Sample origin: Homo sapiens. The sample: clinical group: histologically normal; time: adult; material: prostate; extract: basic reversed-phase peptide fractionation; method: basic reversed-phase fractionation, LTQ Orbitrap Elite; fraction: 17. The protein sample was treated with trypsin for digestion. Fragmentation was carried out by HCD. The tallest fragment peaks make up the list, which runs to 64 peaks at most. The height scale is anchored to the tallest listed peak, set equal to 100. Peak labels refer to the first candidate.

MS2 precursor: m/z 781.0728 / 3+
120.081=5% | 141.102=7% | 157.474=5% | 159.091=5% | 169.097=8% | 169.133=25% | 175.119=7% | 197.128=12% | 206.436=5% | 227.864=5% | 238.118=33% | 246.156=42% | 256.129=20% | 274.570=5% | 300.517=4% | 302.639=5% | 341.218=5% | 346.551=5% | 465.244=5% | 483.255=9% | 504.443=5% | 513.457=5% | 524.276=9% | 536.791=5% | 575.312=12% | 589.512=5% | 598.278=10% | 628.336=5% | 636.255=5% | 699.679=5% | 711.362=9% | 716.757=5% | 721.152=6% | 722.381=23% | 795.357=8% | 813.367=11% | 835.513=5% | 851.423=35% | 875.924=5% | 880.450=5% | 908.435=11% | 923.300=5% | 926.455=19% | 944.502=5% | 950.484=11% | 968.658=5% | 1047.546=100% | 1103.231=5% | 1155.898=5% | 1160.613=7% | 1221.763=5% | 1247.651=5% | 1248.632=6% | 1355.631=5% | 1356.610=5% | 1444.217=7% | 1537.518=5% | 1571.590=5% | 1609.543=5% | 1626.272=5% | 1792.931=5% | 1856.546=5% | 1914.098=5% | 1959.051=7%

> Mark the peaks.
[(120.08, "F immonium"), (141.10, "internal PA-28"), (169.10, "internal PA"), (169.13, "internal PV-28"), (175.12, "y1"), (197.13, "internal PV"), (238.12, "internal PAS-18"), (246.16, "y2"), (256.13, "internal PAS"), (465.24, "b6-18"), (483.26, "b6"), (524.28, "y9(2+)"), (575.31, "y5"), (598.28, "b7"), (722.38, "y6"), (795.36, "b10-18"), (813.37, "b10"), (851.42, "y7"), (908.44, "b11-18"), (926.46, "b11"), (950.48, "y8"), (1047.55, "y9"), (1247.65, "y11")]

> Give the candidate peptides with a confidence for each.
ASGPGLN(deam)ASGIPASLPVEFTIDAR
Est. probability: 99%